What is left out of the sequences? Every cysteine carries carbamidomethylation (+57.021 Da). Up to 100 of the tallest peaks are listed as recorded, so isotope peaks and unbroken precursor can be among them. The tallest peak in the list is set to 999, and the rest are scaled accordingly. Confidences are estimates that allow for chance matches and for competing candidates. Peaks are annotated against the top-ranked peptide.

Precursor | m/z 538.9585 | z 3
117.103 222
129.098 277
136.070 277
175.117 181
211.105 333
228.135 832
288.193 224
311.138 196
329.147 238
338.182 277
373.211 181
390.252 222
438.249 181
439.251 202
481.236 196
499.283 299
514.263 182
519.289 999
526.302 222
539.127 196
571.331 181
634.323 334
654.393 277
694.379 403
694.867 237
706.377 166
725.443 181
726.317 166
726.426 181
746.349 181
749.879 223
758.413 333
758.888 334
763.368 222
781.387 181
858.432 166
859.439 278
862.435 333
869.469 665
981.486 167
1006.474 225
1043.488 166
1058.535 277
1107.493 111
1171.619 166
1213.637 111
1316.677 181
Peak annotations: y1 at 175.117, y3 at 390.252, y4 at 519.289, y5 at 634.323, y6 at 763.368, y7 at 862.435, y11 at 1316.677, y12++ at 694.379, y13++ at 758.413, b2 at 228.135, y6-NH3 at 746.349, y9-NH3 at 1058.535, y10-NH3 at 1171.619, y13-NH3++ at 749.879, b2-NH3 at 211.105
Likeliest peptide: VQAQLGRVEDESKR
Confidence: 99%
Mass error: +3.2 ppm
Measured neutral mass: 1613.854 Da
Order not shown by the fragments: Q4-R7, S12-K13

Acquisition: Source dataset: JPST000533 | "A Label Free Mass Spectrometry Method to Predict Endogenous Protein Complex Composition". The sample originates from Arabidopsis thaliana. Leaf soluble proteins enriched by differential centrifugation, RuBisCO depleted, native SEC or mixed-bed IEX fractionation; fractions acetone precipitated, urea denatured, trypsin digested; label-free LC-MS/MS on TripleTOF 5600 (profiling) or Q Exactive (mutant SEC, CoIP). Cleaved with trypsin.